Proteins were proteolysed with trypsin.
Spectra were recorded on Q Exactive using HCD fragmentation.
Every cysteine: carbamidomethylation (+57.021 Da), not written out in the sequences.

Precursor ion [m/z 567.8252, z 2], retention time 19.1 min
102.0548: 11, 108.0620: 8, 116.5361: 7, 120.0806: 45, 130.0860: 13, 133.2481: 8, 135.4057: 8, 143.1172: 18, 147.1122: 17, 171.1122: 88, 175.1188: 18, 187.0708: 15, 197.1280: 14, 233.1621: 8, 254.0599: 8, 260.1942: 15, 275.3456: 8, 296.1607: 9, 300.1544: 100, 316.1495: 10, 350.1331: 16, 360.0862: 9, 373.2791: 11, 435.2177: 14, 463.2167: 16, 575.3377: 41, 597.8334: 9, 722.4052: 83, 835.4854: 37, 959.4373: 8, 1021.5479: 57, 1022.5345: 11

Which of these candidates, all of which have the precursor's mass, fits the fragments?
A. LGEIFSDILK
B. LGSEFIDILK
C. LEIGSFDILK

LGEIFSDILK, labeled A.

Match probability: 99%
Annotated peaks: y1 = 147.1122, y2 = 260.1942, y3 = 373.2791, y5 = 575.3377, y6 = 722.4052, y7 = 835.4854, y9 = 1021.5479, b2 = 171.1122, b3 = 300.1544, y1-17 = 130.0860, a2 = 143.1172, int. GE = 187.0708, int. SDI = 316.1495, int. FSD = 350.1331, int. IFSD = 463.2167, Imm-E = 102.0548, Imm-F = 120.0806